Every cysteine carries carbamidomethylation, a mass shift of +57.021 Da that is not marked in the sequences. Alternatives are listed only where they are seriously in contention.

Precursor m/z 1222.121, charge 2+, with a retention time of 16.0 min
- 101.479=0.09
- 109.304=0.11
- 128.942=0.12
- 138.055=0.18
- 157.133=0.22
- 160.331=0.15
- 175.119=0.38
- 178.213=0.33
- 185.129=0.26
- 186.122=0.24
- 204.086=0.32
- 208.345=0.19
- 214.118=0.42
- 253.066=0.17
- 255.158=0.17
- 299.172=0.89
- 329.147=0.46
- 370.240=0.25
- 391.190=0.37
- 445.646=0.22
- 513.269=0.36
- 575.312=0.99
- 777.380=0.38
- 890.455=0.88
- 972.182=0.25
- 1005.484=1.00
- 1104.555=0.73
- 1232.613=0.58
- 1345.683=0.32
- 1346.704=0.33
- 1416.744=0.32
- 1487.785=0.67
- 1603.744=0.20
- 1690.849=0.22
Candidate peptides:
1. AINVDLQSDAALQVDISDALSER (confident)
Mods: none | Elemental formula: C102H171N29O40 | Matched intensity: 74% | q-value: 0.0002 | Residues whose order the peaks leave open: A1-I2, V4-D5, L6-D9, S17-D18, A19-L20, S21-E22
Marked peaks: 157.133: a_2 | 175.119: y_1 | 185.129: b_2 | 186.122: internal-NV-CO | 214.118: internal-NV | 299.172: b_3 | 329.147: internal-NVD | 391.190: y_3 | 513.269: b_5 | 575.312: y_5 | 777.380: y_7 | 890.455: y_8 | 1005.484: y_9 | 1104.555: y_10 | 1232.613: y_11 | 1345.683: y_12 | 1416.744: y_13 | 1487.785: y_14

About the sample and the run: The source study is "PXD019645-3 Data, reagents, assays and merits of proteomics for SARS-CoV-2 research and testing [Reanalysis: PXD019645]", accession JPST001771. The sample: material: cells. Enzymatic digestion was performed using trypsin. Note that the instrument was Orbitrap Fusion Lumos.